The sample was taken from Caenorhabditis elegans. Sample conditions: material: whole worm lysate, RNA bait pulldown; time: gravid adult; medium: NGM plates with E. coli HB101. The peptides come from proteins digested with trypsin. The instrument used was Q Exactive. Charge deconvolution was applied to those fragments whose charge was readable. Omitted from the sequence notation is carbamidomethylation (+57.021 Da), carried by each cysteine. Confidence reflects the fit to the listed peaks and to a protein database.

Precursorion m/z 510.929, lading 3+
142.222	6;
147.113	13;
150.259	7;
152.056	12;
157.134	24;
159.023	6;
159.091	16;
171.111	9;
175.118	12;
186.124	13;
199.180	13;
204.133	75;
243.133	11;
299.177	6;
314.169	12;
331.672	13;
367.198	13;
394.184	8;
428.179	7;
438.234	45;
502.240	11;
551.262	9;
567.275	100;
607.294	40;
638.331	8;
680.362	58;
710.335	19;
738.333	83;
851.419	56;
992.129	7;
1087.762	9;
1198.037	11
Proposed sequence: AAGGHGVGMLIEAYGK
Reliability: 0.99
PTMs: none
Elemental formula: C67H107N19O20S
Explained intensity: 75%
Bond coverage: 9 of 15
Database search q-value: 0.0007
Protein: Probable 3-ketoacyl-CoA thiolase (hadb-1, P34255)
Precursor neutral mass: 1529.765 Da
Peptide ends: one end was not made by the enzyme
Residues whose order the peaks leave open: A1-H5, G6-G8
Annotated peaks:
mz,ion
147.113,y1
204.133,y2
367.198,y3
438.234,y4
567.275,y5
680.362,y6
394.184,b5
607.294,b8
738.333,b9
851.419,b10
186.124,y2-H2O
710.335,a9
243.133,int IE
314.169,int IEA